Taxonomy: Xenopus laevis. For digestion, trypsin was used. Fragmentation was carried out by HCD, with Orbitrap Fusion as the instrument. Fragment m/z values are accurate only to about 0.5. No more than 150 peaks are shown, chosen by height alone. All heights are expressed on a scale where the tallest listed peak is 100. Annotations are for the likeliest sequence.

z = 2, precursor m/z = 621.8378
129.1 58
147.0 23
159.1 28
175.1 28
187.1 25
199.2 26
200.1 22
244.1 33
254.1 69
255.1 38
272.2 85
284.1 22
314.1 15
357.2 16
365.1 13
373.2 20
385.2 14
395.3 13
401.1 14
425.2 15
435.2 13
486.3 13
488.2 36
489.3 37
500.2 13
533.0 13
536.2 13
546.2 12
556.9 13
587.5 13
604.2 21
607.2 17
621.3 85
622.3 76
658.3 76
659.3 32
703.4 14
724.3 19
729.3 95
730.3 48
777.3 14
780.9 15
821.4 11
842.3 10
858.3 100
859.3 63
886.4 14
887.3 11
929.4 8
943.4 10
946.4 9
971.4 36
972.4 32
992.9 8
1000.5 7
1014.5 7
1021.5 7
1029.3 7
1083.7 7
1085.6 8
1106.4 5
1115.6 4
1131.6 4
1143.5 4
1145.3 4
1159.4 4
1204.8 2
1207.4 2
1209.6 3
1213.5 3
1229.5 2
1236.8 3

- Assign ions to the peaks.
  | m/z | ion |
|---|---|
| 175.1 | y1 |
| 401.1 | y3 |
| 488.2 | y4 |
| 658.3 | y6 |
| 729.3 | y7 |
| 365.1 | y7^2 |
| 858.3 | y8 |
| 971.4 | y9 |
| 159.1 | b2 |
| 385.2 | b4 |
| 842.3 | b9 |
| 244.1 | a3 |
| 357.2 | a4 |
| 254.1 | b3-18 or y2-18 |
| 272.2 | y2 or b3 |
| 486.3 | a5 or y9^2 |
| 659.3 | y6 iso1 |
| 730.3 | y7 iso1 |
| 859.3 | y8 iso1 |

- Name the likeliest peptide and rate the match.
  1. ASLLEAGISEPR 99%

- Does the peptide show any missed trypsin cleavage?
  Count: 0.

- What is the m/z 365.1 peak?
  The peak at m/z 365.1 is y7^2: the last 7 residues (AGISEPR), charge 2+.